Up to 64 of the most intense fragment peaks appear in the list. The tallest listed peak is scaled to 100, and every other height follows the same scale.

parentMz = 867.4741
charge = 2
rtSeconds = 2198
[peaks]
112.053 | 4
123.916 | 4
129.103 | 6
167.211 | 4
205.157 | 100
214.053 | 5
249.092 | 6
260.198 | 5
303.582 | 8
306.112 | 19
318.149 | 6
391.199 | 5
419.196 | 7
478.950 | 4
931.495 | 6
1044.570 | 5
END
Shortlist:
#1 TM[+15.9949]GLVTALGKDEIELK	highly likely, 90%
Modifications: oxidation on M2; Formula: C75H132N18O26S; Theoretical neutral mass: 1732.9281 Da; Mass error: +3.2 ppm; Bond coverage: 4 of 15; Protein's organism: Pyrococcus furiosus; Residues the ladder does not order: T1-M2, V5-E14, L15-K16
Peaks accounted for: y1-H2O (129.10) | b2 (249.09) | y2 (260.20) | b3 (306.11) | int. M[+15.9949]GL (318.15) | a4 (391.20) | b4 (419.20)

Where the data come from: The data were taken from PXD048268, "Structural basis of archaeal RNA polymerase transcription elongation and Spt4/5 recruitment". Species: Pyrococcus furiosus. Experimental condition: strain: HisOnly; material: His-tag affinity eluate from cell lysate; genotype: plasmid expressing 6xHis-tag only; treatment: pulldown bait: His-tag only (control); time: 12 hours growth; medium: half-strength SME with yeast extract, peptone, pyruvate; setting: 95 °C, anaerobic. enzyme=trypsin. Analysis was carried out on Q Exactive HF.